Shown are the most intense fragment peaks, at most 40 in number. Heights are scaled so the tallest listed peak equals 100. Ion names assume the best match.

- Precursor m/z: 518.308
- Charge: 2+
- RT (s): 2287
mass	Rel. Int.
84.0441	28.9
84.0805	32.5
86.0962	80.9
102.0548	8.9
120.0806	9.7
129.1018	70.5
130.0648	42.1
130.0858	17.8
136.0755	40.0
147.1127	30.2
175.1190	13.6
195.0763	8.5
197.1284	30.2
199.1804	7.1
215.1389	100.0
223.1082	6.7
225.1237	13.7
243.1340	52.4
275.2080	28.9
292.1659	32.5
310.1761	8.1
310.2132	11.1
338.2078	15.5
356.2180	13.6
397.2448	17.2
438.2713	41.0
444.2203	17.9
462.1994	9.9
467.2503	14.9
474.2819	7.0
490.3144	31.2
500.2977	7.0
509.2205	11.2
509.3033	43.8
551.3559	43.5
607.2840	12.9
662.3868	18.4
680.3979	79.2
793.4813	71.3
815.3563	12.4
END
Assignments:
* 147.1127 = y1
* 275.2080 = y2
* 438.2713 = y3
* 551.3559 = y4
* 680.3979 = y5
* 793.4813 = y6
* 397.2448 = y6(2+)
* 243.1340 = b2
* 356.2180 = b3
* 129.1018 = y1-H2O
* 130.0858 = y1-NH3
* 662.3868 = y5-H2O
* 225.1237 = b2-H2O
* 338.2078 = b3-H2O
* 467.2503 = b4-H2O
* 102.0548 = a1
* 215.1389 = a2
* 509.3033 = precursor-H2O(2+)
* 292.1659 = internal YK
* 84.0441 = imm E-H2O
* 84.0805 = imm K-NH3
* 86.0962 = imm L/I
* 136.0755 = imm Y
Candidate peptides: {"ELIEIYKK": "firm"}
PTMs: none
Molecular formula: C49H82N10O14
Matched intensity: 78%
Protein's organism: Pisum sativum
Order not shown by the fragments: E1-L2

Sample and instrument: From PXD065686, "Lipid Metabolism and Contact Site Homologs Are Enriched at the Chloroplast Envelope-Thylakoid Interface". The biological source of the sample is Lathyrus oleraceus. The study asks how lipids move from the chloroplast envelope to the thylakoid membrane, testing for direct membrane contacts. Pea chloroplast membranes were split into inner envelope and thylakoid fractions and then separated on continuous sucrose gradients. Serial gradient fractions were profiled by proteomics to find proteins enriched in an intermediate-density membrane population. Recorded for this sample: material: chloroplast membrane fraction; extract: sucrose gradient membrane fraction, in-gel tryptic digest. The proteins were cleaved with trypsin. Which instrument? Orbitrap Eclipse.